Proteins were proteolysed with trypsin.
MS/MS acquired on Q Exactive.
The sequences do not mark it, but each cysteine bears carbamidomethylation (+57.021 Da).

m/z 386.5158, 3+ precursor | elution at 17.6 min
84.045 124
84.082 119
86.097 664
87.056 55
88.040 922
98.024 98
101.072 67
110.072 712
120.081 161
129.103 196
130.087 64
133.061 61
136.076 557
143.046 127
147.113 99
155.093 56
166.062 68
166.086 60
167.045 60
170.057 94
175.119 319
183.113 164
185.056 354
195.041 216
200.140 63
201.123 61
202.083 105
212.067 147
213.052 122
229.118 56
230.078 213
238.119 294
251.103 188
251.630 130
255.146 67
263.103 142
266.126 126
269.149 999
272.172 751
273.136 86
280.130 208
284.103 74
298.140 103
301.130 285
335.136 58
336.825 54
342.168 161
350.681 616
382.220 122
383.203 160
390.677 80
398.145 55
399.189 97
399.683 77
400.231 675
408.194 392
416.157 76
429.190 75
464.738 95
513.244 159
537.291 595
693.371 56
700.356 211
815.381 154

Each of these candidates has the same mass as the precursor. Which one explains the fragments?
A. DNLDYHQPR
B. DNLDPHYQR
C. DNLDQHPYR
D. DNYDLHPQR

A
Matches (b and y ions) = 11 for A, 7 for B, 7 for C and 7 for D.

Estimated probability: 99%
Assigned peaks: 175.119 = y1, 272.172 = y2, 400.231 = y3, 537.291 = y4, 269.149 = y4++, 700.356 = y5, 350.681 = y5++, 815.381 = y6, 408.194 = y6++, 464.738 = y7++, 230.078 = b2, 255.146 = y2-NH3, 382.220 = y3-H2O, 383.203 = y3-NH3, 342.168 = y5-NH3++, 399.189 = y6-H2O++, 399.683 = y6-NH3++, 513.244 = y8-NH3++, 212.067 = b2-H2O, 213.052 = b2-NH3, 88.040 = a1, 202.083 = a2, 201.123 = int. LD-CO, 229.118 = int. LD, 266.126 = int. HQ, 273.136 = int. YH-CO, 301.130 = int. YH, 416.157 = int. DYH, 429.190 = int. YHQ, 84.045 = Imm-Q-NH3, 86.097 = Imm-L/I, 87.056 = Imm-N, 101.072 = Imm-Q, 110.072 = Imm-H, 136.076 = Imm-Y